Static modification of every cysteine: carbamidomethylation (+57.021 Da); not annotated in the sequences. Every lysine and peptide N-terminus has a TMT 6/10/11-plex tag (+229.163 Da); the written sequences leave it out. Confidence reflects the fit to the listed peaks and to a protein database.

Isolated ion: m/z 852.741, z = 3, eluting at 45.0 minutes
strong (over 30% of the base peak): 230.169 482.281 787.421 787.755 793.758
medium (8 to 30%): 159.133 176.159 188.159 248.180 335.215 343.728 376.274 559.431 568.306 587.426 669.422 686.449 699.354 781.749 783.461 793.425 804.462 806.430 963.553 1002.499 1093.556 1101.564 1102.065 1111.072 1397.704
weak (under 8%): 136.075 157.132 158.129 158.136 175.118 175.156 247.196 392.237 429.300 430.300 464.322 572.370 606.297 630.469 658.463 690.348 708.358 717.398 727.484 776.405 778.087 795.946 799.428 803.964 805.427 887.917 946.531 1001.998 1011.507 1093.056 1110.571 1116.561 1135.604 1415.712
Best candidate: KAS(ph)GS(ph)ENEGDYNPGRK, 90%
Bond coverage: 6 of 15
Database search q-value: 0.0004
From protein: DNA topoisomerase 2-beta (TOP2B, Q02880)
Organism: Homo sapiens
Peak annotations: 376.274: y1+ | 686.449: y4+ | 343.728: y4++ | 963.553: y6+ | 482.281: y6++ | 1135.604: y8+ | 568.306: y8++ | 587.426: b1+ | 658.463: b2+ | 572.370: y3-NH3+ | 669.422: y4-NH3+ | 335.215: y4-NH3++ | 783.461: y5-NH3+ | 392.237: y5-NH3++ | 946.531: y6-NH3+ | 727.484: b3-H3PO4+ | 559.431: a1+ | 630.469: a2+ | 136.075: immonium Y | 230.169: intact tag

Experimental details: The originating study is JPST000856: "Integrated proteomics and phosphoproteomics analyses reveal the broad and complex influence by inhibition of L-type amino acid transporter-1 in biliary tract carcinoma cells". Sample species: Homo sapiens. Recorded for this sample: strain: KKU-213; material: biliary tract cancer cells; extract: IMAC phosphopeptide enrichment. Peptides were produced with trypsin as the protease. The measurements were made on Q Exactive.